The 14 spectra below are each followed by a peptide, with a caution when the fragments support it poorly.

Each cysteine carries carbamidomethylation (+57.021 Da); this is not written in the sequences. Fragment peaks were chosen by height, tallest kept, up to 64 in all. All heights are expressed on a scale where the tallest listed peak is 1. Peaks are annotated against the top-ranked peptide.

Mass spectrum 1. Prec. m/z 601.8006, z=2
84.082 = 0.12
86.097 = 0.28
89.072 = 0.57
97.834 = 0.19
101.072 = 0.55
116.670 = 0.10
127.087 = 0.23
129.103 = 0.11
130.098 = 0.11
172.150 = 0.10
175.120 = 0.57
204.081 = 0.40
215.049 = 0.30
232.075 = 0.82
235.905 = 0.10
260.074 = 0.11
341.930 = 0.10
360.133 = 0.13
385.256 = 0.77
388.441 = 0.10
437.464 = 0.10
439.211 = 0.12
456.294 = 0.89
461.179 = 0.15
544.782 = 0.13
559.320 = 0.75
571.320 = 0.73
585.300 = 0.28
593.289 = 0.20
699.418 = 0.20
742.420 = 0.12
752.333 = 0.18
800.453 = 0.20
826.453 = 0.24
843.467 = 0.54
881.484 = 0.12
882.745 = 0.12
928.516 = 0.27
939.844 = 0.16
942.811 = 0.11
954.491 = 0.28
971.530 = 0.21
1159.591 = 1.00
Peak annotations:
  86.097 L/I immonium
  175.120 y1
  204.081 a2
  232.075 b2
  385.256 y3
  461.179 b5
  593.289 parent-17^2
  742.420 y6
  954.491 y9-17
  971.530 y9
Call: ACAASPPYPLR
Conf.: strong, 90%
Cleavages seen: 4 of 10; Source protein: site-specific DNA-methyltransferase (adenine-specific) (A0A1V0M5E8); Location: 17-27; Protein's organism: Pseudomonas aeruginosa; Neutral mass: 1201.587 Da

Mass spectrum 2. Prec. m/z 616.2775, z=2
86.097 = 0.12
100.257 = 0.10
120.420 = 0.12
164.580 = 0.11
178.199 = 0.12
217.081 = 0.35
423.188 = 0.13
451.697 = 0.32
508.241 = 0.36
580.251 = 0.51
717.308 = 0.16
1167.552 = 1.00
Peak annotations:
  86.097 L/I immonium
  217.081 b2
  423.188 y9^2
  451.697 y10^2
  508.241 y11^2
  580.251 y6
  717.308 y7
Call: TDLGAGHGGM(+15.99)SGR
Conf.: strong, 90%
Cleavages seen: 5 of 12; Neutral mass: 1230.540 Da

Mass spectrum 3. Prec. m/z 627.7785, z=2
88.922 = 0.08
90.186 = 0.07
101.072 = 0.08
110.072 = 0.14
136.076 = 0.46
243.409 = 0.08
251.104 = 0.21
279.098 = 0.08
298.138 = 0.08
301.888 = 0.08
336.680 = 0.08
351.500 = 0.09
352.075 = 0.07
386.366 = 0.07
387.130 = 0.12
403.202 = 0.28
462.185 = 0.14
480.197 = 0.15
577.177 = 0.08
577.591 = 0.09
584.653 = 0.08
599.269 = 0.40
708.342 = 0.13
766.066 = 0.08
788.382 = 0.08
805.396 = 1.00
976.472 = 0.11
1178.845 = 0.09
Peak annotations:
  101.072 Q immonium
  136.076 Y immonium
  251.104 a2
  279.098 b2
  403.202 y7^2
  708.342 y6
  805.396 y7
Call: YDGNPGQANYR
Conf.: strong, 90%
Cleavages seen: 3 of 10; Source protein: Lipopolysaccharide export system permease protein LptF (lptF, A0A071L107); Location: 218-228; Protein's organism: Pseudomonas aeruginosa; Neutral mass: 1253.542 Da

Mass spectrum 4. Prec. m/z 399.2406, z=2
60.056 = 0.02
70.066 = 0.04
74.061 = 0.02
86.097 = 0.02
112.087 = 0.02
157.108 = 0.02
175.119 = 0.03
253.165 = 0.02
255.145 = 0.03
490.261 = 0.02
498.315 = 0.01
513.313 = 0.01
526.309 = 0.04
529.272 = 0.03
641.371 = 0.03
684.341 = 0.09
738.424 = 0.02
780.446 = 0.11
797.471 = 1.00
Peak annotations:
  70.066 P immonium
  112.087 R-17 immonium
  157.108 y1-18
  175.119 y1
  255.145 y2-17
  498.315 a5
  513.313 y5
  526.309 b5
  641.371 y6
  797.471 parent
Call: RQAAVPR
Conf.: strong, 85%
Cleavages seen: 4 of 6; Source protein: 5-aminovalerate aminotransferase DavT (davT, Q9I6M4); Location: 12-18; Protein's organism: Pseudomonas aeruginosa; Neutral mass: 796.467 Da

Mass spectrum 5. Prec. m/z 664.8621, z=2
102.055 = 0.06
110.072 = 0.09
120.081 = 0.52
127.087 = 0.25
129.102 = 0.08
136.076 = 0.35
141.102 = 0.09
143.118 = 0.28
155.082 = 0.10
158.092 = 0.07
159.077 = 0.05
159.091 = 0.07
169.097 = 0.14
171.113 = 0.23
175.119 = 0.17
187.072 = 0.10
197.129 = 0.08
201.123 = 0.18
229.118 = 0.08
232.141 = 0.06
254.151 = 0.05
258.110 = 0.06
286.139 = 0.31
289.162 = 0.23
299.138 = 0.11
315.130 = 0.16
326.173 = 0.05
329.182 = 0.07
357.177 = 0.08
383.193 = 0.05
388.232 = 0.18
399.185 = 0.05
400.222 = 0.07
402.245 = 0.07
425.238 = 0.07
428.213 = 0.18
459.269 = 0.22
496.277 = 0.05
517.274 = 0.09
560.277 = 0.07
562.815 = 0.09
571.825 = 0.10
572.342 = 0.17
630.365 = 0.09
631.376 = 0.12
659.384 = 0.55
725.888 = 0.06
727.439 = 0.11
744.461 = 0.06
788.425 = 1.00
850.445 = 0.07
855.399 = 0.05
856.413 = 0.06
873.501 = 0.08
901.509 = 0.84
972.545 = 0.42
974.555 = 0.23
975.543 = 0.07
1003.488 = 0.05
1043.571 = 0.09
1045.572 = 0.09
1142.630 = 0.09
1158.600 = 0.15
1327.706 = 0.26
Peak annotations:
  102.055 E immonium
  143.118 a2
  158.092 y1-17
  159.077 int(DA-28)
  171.113 b2
  175.119 y1
  187.072 int(DA)
  201.123 int(SL)
  229.118 int(LD)
  232.141 y2
  258.110 int(DAA)
  286.139 b3
  289.162 y3
  329.182 a4
  357.177 b4
  388.232 y4
  400.222 a5
  428.213 b5
  459.269 y5
  659.384 y7
  788.425 y8
  901.509 y9
  972.545 y10
  1158.600 y12
Call: GLDAALESLAVGGR
Conf.: very strong, 99%
Cleavages seen: 11 of 13; Source protein: Ribosomal RNA small subunit methyltransferase H (rsmH, Q9HVZ5); Location: 224-237; Protein's organism: Pseudomonas aeruginosa; Neutral mass: 1327.710 Da

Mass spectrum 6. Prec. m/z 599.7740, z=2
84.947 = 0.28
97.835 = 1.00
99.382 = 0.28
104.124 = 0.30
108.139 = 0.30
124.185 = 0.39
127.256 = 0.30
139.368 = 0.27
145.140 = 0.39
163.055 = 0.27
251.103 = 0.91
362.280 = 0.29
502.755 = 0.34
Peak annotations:
  251.103 b2
Call: SYPLSEQCSK
Conf.: weak, 60%
Neutral mass: 1197.533 Da

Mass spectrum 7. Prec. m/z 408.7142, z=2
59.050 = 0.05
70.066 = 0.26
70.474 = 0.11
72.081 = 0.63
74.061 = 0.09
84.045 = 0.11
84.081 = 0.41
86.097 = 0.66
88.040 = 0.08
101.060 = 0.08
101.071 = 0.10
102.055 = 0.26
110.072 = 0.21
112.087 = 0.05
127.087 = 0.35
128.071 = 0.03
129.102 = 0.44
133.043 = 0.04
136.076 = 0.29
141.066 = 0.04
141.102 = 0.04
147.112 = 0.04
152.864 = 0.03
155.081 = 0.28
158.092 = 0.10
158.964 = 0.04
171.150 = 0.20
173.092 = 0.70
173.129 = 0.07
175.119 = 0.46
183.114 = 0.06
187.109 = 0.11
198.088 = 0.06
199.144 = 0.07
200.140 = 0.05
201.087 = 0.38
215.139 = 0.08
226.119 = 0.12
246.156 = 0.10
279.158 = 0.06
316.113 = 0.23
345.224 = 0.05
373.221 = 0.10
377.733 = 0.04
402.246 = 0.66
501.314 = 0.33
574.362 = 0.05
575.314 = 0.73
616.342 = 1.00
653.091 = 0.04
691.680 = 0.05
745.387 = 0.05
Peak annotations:
  72.081 V immonium
  84.045 E-18 immonium
  88.040 D immonium
  102.055 E immonium
  112.087 R-17 immonium
  158.092 y1-17
  173.092 a2
  175.119 y1
  201.087 b2
  246.156 y2
  316.113 b3
  345.224 y3
  402.246 y4
  501.314 y5
  616.342 y6
  745.387 y7
Call: AEDVGVAR
Conf.: very strong, 99%
Cleavages seen: 7 of 7; Source protein: Selenide, water dikinase (selD, Q9I383); Location: 195-202; Protein's organism: Pseudomonas aeruginosa; Neutral mass: 815.414 Da

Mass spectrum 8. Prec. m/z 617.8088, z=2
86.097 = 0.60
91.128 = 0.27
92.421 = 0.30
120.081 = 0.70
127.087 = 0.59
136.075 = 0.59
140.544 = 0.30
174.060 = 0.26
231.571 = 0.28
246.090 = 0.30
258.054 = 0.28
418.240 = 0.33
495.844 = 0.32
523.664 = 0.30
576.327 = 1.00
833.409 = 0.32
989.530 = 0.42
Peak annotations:
  86.097 L/I immonium
  246.090 b2
  989.530 y9
Call: MNSLPEISTSR
Conf.: weak, 60%
Neutral mass: 1233.603 Da

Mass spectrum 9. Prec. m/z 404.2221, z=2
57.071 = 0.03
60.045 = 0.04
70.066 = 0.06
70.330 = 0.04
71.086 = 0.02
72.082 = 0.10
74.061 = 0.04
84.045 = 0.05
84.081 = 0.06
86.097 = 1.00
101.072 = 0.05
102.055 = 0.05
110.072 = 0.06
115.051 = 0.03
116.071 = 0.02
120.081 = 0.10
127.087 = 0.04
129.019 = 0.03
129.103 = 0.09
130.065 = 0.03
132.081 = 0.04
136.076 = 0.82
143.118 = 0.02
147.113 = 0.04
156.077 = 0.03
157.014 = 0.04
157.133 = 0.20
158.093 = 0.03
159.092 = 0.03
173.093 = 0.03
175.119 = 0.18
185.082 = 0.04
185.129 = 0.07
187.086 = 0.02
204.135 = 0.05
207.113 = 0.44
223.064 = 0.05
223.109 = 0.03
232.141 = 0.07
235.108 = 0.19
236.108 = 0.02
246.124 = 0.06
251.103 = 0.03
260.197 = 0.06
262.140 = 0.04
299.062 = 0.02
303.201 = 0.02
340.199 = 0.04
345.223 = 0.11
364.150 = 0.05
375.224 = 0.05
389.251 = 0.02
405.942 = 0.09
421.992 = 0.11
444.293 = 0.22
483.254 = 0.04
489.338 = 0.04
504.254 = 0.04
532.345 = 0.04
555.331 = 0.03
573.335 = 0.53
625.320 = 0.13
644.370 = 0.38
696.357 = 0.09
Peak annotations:
  72.082 V immonium
  84.045 E-18 immonium
  86.097 L/I immonium
  102.055 E immonium
  136.076 Y immonium
  158.093 y1-17
  175.119 y1
  207.113 a2
  232.141 y2
  235.108 b2
  345.223 y3
  364.150 b3
  444.293 y4
  555.331 y5-18
  573.335 y5
  644.370 y6
Call: YAEVLGR
Conf.: very strong, 99%
Cleavages seen: 6 of 6; Neutral mass: 806.430 Da

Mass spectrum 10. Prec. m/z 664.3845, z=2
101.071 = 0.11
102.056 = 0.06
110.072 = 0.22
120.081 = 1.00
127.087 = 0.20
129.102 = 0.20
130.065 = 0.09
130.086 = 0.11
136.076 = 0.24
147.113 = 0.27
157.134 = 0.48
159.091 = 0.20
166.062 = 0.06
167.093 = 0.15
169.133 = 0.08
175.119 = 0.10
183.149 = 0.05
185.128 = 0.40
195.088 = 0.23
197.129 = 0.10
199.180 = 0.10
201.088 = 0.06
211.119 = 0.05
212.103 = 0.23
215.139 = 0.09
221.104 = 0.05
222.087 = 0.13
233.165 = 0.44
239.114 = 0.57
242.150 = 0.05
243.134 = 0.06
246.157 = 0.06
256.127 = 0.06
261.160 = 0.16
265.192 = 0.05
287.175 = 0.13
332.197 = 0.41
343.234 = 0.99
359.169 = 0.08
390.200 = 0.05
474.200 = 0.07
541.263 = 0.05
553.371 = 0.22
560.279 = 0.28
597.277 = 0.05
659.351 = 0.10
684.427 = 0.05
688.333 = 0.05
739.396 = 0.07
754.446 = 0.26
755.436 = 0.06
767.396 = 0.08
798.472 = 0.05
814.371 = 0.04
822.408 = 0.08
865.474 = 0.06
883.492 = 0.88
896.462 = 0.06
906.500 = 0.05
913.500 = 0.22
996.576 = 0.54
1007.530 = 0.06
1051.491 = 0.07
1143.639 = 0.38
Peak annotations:
  102.056 E immonium
  120.081 F immonium
  129.102 y1-18
  130.086 y1-17
  147.113 y1
  157.134 a2
  169.133 int(PV-28)
  185.128 b2
  197.129 int(PV)
  212.103 int(NP)
  215.139 int(IE-28)
  233.165 int(LF-28)
  243.134 int(IE)
  261.160 int(LF)
  332.197 b3
  343.234 y3
  390.200 int(FIE)
  553.371 y5
  754.446 y7
  865.474 y8-18
  883.492 y8
  996.576 y9
  1143.639 y10
Call: ALFIESNPIPVK
Conf.: very strong, 99%
Cleavages seen: 7 of 11; Source protein: 4-hydroxy-tetrahydrodipicolinate synthase (dapA, Q9I4W3); Location: 242-253; Protein's organism: Pseudomonas aeruginosa; Neutral mass: 1326.754 Da

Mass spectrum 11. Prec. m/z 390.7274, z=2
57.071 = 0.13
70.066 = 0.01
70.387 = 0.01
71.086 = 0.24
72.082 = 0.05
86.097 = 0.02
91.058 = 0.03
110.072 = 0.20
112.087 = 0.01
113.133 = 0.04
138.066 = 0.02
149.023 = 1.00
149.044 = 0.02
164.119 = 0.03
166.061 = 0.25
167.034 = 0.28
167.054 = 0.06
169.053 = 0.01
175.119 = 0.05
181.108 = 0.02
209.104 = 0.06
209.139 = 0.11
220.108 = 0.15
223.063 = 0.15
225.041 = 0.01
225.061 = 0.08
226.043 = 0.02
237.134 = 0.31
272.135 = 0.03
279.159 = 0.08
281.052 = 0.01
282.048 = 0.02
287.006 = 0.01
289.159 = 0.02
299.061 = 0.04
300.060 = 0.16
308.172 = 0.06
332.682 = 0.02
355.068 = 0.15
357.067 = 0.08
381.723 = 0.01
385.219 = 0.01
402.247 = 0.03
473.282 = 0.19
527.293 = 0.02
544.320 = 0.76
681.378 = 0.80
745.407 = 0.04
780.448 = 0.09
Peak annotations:
  72.082 V immonium
  86.097 L/I immonium
  110.072 H immonium
  112.087 R-17 immonium
  175.119 y1
  181.108 int(HA-28)
  209.104 int(HA)
  209.139 a2
  237.134 b2
  272.135 y2-17
  289.159 y2
  308.172 b3
  332.682 y6-17^2
  381.723 parent-18^2
  385.219 y3-17
  402.247 y3
  473.282 y4
  527.293 y5-17
  544.320 y5
  681.378 y6
  780.448 parent
Call: VHAALNR
Conf.: very strong, 99%
Cleavages seen: 6 of 6; Source protein: N-acetylmuramate/N-acetylglucosamine kinase (amgK, Q9I5U1); Location: 245-251; Protein's organism: Pseudomonas aeruginosa; Neutral mass: 779.440 Da

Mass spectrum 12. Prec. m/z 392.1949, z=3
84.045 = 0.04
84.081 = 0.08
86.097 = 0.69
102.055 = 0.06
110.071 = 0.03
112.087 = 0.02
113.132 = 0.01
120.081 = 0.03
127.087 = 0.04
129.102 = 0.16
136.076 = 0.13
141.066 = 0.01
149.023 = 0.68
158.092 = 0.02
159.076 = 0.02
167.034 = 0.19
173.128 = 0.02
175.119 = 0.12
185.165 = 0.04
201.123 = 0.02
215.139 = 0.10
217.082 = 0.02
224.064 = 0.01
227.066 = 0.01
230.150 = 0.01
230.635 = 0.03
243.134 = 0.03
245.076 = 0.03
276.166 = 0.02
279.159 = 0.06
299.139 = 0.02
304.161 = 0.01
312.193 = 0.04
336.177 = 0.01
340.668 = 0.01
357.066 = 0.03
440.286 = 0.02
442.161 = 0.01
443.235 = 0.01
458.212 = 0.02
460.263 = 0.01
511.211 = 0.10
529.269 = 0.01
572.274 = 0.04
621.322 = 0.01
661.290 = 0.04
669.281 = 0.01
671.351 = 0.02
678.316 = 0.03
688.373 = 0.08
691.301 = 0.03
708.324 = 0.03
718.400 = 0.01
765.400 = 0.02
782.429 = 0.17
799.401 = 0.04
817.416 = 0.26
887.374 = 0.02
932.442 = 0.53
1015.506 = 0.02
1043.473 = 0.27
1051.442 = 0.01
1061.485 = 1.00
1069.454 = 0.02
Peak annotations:
  84.045 E-18 immonium
  86.097 L/I immonium
  102.055 E immonium
  112.087 R-17 immonium
  158.092 y1-17
  175.119 y1
  215.139 a2
  217.082 int(ED-28)
  227.066 int(ED-18)
  230.635 y3^2
  243.134 b2
  245.076 int(ED)
  304.161 y2
  336.177 y5-17^2
  443.235 y3-17
  458.212 y7-17^2
  460.263 y3
  572.274 y4-17
  671.351 y5-17
  688.373 y5
  799.401 y6-18
  817.416 y6
  932.442 y7
  1043.473 y8-18
  1061.485 y8
Call: IEDEVERER
Conf.: very strong, 99%
Cleavages seen: 7 of 8; Neutral mass: 1173.563 Da

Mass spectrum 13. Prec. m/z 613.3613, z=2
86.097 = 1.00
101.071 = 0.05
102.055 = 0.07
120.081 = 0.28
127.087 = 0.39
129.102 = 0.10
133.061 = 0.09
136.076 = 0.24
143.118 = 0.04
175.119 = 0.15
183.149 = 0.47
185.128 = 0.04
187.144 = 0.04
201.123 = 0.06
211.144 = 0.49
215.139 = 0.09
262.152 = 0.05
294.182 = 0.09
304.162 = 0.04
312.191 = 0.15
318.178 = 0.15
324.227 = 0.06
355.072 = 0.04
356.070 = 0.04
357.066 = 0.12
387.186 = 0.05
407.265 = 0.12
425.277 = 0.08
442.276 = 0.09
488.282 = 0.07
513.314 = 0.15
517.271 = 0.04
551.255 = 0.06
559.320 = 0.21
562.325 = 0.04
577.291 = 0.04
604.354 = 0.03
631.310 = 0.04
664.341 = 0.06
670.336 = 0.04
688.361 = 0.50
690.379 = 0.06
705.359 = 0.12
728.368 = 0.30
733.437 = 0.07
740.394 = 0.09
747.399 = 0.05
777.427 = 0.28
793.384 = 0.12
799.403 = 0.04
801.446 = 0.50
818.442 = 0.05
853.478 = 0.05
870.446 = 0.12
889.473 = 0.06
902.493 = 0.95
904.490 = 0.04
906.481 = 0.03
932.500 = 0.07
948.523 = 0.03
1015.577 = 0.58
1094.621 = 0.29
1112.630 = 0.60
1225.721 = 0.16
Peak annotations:
  86.097 L/I immonium
  102.055 E immonium
  175.119 y1
  183.149 a2
  185.128 int(AL)
  187.144 int(LT-28)
  211.144 b2
  215.139 int(LT)
  294.182 int(PLT-18)
  304.162 y2
  312.191 int(PLT)
  324.227 b3
  407.265 b4-18
  425.277 b4
  488.282 y4
  559.320 y5
  604.354 parent-18^2
  688.361 y6
  801.446 y7
  902.493 y8
  1015.577 y9
  1094.621 y10-18
  1112.630 y10
  1225.721 parent
Call: LPLTIEAALER
Conf.: very strong, 99%
Cleavages seen: 9 of 10; Neutral mass: 1224.708 Da

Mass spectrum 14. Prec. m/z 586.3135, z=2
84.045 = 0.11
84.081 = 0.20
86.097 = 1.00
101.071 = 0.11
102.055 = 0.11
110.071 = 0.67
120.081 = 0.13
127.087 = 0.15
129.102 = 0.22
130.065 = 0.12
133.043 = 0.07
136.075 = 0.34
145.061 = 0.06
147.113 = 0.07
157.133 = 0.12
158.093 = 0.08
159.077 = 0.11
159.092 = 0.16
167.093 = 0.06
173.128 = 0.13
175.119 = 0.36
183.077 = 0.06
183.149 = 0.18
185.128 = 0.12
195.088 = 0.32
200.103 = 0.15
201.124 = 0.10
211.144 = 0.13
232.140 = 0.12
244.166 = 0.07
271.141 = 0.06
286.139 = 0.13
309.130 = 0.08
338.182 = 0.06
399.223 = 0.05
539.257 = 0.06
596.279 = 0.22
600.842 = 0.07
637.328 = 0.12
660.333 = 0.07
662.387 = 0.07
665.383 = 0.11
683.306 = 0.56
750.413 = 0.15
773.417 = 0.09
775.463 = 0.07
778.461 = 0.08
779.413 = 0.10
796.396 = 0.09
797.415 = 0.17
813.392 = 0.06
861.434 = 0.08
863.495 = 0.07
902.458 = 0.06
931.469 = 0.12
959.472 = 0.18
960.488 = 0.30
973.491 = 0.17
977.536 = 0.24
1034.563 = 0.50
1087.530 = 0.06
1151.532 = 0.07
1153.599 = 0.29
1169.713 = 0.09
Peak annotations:
  84.045 E-18 immonium
  86.097 L/I immonium
  102.055 E immonium
  110.071 H immonium
  136.075 Y immonium
  158.093 y1-17
  167.093 a2
  175.119 y1
  195.088 b2
  309.130 b3
  637.328 y5
  750.413 y6
  863.495 y7
  977.536 y8
  1034.563 y9
Call: HGNLLYLGER
Conf.: very strong, 99%
Cleavages seen: 6 of 9; Neutral mass: 1170.612 Da

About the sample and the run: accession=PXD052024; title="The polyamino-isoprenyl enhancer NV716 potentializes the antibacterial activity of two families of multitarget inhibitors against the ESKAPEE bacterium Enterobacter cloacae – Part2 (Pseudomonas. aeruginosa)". Species of origin: Pseudomonas aeruginosa BWHPSA046. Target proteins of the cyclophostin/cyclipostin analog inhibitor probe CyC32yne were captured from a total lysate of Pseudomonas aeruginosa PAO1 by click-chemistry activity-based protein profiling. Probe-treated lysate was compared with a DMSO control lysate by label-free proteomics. The peptides come from proteins digested with trypsin. Measured on Q Exactive Plus. Multiply charged fragments may be listed at their singly charged m/z, since the data were charge-deconvoluted.